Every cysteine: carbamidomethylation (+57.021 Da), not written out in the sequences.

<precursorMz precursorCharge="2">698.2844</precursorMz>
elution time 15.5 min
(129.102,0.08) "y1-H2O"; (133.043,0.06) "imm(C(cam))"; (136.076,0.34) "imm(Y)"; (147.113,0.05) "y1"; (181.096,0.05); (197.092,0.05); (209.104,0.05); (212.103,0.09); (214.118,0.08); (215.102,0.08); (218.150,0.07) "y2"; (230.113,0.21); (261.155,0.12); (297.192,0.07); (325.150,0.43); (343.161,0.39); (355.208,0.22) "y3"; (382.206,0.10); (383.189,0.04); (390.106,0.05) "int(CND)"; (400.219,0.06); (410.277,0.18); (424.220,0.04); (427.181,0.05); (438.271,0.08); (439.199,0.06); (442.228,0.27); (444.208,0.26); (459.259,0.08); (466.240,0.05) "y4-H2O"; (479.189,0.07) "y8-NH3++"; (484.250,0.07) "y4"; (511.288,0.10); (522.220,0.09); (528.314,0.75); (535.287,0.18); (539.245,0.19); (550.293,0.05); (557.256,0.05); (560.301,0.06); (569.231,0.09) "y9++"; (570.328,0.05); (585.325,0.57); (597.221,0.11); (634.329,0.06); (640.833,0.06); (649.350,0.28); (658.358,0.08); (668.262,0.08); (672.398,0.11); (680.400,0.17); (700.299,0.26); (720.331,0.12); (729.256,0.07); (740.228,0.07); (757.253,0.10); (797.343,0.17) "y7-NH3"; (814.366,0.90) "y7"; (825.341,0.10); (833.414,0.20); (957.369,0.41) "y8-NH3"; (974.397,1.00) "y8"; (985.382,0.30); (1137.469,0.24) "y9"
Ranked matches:
1. (pyro)-QFYCNDTEHAK	0.99
PTMs: cyclisation to pyroglutamate on the N-terminus
Elemental formula: C60H82N16O21S
Calculated mass: 1394.5561 Da
Explained intensity: 35%
Precursor neutral mass: 1394.554 Da
Order not shown by the fragments: Q1-F2, N5-T7

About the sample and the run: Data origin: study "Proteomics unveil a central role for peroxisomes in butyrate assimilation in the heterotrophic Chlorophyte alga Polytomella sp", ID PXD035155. organism=Polytomella sp. SAG 198.80. The sample: strain: SAG 198.80; material: cells; medium: HAP medium with acetate (1 gC/L); time: exponential growth phase. Protease for the digest: trypsin. Recorded on Q Exactive HF.